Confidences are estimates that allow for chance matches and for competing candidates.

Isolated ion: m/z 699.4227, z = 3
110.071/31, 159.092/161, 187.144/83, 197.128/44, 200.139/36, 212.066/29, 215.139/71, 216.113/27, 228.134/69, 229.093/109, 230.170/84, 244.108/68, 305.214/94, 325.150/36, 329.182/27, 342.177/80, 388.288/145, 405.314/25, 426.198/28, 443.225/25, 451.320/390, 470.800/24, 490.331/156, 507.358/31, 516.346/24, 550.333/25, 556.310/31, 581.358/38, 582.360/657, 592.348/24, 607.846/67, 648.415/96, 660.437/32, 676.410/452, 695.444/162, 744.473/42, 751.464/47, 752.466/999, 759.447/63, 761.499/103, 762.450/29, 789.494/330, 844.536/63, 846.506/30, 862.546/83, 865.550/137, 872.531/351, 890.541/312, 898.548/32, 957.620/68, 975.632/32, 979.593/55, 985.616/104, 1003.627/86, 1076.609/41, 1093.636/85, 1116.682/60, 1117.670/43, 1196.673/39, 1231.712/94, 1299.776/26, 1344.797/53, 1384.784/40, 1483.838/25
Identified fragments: y1+ +K(tmtpro) 451.320, y2+ +M 582.360, y3+ +I 695.444, y4+ +G 752.466, y5+ +I 865.550, y6+ +N 979.593, y7+ +N 1093.636, b2+ +K(tmtpro)G 490.331, b3+ +W 676.410, b4+ +L 789.494, b5+ +T 890.541, b6+ +I 1003.627, b7+ +N 1117.670, b8+ +N 1231.712, b9+ +I 1344.797, y7-NH3+ 1076.609, b5-H2O+ 872.531, b6-H2O+ 985.616, b7-H2O++ 550.333, b8-NH3++ 607.846, b10-NH3+ 1384.784, a1+ 405.314, a3+ 648.415, a4+ 761.499, a5+ 862.546, a6+ 975.632, int LT-CO 187.144, int LT-H2O 197.128, int IN-CO 200.139, int LT 215.139, int GW-CO 216.113, int IN 228.134, int NN 229.093, int GW 244.108, int TIN 329.182, int INN 342.177, int TINN 443.225, imm. W 159.092, whole tag 305.214
Call: K(tmtpro)GWLTINNIGIMK(tmtpro)
Probability: 98%
PTMs: a TMTpro tag on K1 and a TMTpro tag on K13
Chemical formula: C84[13C]14H164N20[15N]4O23S
Monoisotopic mass: 2095.2473 Da
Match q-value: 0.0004
Precursor neutral mass: 2095.246 Da

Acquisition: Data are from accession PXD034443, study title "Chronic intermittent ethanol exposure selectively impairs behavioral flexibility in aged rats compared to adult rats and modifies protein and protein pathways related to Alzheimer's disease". The analysed material came from Rattus norvegicus. Experimental condition: material: hippocampus; time: young adult (8 weeks old at start); tmt mix: ethanol gavage and water gavage rats; fraction: 22. Digestion was done with trypsin. Data were collected on Q Exactive HF.